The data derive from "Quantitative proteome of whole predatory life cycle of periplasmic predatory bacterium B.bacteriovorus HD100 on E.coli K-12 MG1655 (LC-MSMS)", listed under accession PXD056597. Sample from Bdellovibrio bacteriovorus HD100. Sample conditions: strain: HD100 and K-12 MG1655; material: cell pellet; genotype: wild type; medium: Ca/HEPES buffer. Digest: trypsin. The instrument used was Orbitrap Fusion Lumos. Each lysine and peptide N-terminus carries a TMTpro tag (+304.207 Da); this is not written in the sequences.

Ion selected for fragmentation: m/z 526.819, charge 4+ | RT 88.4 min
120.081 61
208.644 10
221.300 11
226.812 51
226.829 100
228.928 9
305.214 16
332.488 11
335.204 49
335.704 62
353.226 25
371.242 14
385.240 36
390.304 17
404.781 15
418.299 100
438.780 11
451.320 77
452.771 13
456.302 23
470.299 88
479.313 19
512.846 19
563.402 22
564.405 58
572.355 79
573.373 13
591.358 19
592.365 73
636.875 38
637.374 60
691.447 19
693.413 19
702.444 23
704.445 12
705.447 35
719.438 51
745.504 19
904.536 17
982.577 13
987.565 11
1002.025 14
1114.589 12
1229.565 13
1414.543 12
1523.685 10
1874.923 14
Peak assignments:
120.081: imm. F
305.214: tag ion
390.304: a1
418.299: b1
451.320: y1
479.313: y6 2+
572.355: y7 2+
636.875: y8 2+
637.374: y8 2+ M+1
691.447: a4
693.413: y9 2+
702.444: y4
719.438: b4
Putative peptide: IPGFLEWVRPPGK
Match probability: 99%
Modified residues: only the fixed ones; Elemental formula: C89[13C]14H160N20[15N]4O22; Explained intensity: 39%; Bond coverage: 7 of 12; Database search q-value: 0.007; Protein: ABC-type Fe3+-siderophores transport systems (fecB, Q6MKK3); Precursor neutral mass: 2103.247 Da; Order not shown by the fragments: P2-F4, V8-R9, P10-G12